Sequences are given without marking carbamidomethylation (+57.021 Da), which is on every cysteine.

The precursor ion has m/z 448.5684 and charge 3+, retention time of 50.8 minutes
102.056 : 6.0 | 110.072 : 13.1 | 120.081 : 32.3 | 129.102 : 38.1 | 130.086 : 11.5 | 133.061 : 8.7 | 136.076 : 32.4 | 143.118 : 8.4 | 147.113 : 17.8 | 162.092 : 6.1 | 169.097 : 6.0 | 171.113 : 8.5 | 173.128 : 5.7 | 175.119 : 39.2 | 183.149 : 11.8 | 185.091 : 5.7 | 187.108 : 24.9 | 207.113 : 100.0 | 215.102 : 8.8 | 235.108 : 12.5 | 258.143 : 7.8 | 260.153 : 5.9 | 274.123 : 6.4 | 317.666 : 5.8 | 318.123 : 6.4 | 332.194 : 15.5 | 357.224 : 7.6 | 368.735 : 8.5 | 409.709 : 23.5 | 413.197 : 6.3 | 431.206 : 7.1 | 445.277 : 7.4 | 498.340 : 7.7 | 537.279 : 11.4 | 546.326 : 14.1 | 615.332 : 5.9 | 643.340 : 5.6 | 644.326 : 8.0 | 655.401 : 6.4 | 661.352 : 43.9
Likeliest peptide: DVTPIPSDSTRR - 0.99
Precursor error: -0.5 ppm | Intensity explained: 18% | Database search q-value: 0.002 | Precursor neutral mass: 1342.683 Da
Ion assignments:
| m/z | ion |
|---|---|
| 175.12 | y1 |
| 260.15 | y4++ |
| 317.67 | y5++ |
| 409.71 | y7++ |
| 215.10 | b2 |
| 187.11 | a2 |

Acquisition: Species of origin: Dreissena rostriformis bugensis. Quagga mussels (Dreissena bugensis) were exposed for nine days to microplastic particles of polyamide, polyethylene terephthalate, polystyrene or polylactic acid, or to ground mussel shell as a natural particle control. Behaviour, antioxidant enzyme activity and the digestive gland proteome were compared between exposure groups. Conditions of this sample: material: digestive gland. Proteins were proteolysed with trypsin. Recorded on Q Exactive HF-X.